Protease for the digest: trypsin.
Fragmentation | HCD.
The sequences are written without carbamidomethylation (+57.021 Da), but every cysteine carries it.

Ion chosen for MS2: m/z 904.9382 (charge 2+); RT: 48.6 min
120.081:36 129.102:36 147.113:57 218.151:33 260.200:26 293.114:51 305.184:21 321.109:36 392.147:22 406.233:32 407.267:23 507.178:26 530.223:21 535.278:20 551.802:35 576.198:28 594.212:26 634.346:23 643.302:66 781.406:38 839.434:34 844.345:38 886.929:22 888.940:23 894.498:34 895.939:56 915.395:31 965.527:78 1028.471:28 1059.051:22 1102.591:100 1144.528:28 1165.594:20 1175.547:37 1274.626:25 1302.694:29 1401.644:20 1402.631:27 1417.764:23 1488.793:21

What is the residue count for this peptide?
It has 16 residues.

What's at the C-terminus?
Lysine (K)

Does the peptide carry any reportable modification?
Yes, this peptide has acetylation on the N-terminus.

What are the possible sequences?
[Acetyl]-DYADSIHAIFVETSAK
Conf.: firm, 99%

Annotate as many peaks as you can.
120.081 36 imm(F)
129.102 36 y1-H2O
147.113 57 y1
218.151 33 y2
260.200 26 ?
293.114 51 a2
305.184 21 y3
321.109 36 b2
392.147 22 b3
406.233 32 y4
407.267 23 ?
507.178 26 b4
530.223 21 ?
535.278 20 y5
551.802 35 y10^2+
576.198 28 b5-H2O
594.212 26 b5
634.346 23 y6
643.302 66 ?
781.406 38 y7
839.434 34 ?
844.345 38 b7
886.929 22 ?
888.940 23 ?
894.498 34 y8
895.939 56 prec-H2O^2+
915.395 31 b8
965.527 78 y9
1028.471 28 b9
1059.051 22 ?
1102.591 100 y10
1144.528 28 ?
1165.594 20 ?
1175.547 37 b10
1274.626 25 b11
1302.694 29 y12
1401.644 20 ?
1402.631 27 ?
1417.764 23 y13
1488.793 21 y14

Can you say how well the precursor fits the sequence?
The theoretical value, m/z 904.9387, yields a relative error of -0.6 ppm.